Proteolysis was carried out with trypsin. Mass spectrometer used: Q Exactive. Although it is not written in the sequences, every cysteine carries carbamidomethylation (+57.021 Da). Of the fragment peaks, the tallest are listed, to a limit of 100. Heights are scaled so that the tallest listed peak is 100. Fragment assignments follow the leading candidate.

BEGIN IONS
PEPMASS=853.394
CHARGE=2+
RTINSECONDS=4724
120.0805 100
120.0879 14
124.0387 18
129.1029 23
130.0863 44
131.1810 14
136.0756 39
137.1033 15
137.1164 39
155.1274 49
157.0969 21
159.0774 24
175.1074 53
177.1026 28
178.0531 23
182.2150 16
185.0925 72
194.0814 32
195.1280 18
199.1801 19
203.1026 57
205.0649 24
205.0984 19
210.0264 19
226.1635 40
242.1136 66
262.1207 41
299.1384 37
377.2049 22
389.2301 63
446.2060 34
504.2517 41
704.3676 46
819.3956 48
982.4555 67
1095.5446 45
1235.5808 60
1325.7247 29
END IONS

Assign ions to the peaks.
m/z 120.0805: imm. F
m/z 136.0756: imm. Y
m/z 137.1164: y1-H2O
m/z 155.1274: y1
m/z 159.0774: internal-TG
m/z 175.1074: a2
m/z 177.1026: internal-GF-CO
m/z 185.0925: b2-H2O
m/z 203.1026: b2
m/z 205.0649: internal-GM[+15.9949]
m/z 205.0984: internal-GF
m/z 226.1635: y2
m/z 242.1136: b3-H2O
m/z 389.2301: y3
m/z 446.2060: b5-H2O
m/z 504.2517: y4
m/z 704.3676: y6
m/z 819.3956: y7
m/z 982.4555: y8
m/z 1095.5446: y9

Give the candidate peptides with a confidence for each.
TTGFGM[+15.9949]IYDSLDYAK[+8.0142] (very strong)

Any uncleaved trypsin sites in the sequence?
No.